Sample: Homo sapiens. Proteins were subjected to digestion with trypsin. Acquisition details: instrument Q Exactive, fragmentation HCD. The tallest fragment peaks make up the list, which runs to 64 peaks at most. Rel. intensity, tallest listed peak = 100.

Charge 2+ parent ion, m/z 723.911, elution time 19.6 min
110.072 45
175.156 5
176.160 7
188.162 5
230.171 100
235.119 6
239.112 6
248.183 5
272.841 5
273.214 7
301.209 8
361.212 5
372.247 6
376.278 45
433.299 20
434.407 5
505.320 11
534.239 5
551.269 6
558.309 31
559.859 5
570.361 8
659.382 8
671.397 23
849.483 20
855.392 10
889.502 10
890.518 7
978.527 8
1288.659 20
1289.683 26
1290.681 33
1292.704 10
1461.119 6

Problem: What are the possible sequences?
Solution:
  (tmt)-AAADFATHGK(tmt) (firm, 99%)

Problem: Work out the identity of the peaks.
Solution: 110.072 imm. H, 230.171 intact tag, 273.214 a1+, 301.209 b1+, 372.247 b2+, 376.278 y1+, 433.299 y2+, 558.309 b4+, 570.361 y3+, 671.397 y4+, 889.502 y6+

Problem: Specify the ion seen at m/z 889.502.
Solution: m/z: 889.502 | Ion: y6+ | Description: the last 6 residues (FATHGK), charge 1+

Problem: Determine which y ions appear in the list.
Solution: y1, y2, y3, y4 and y6.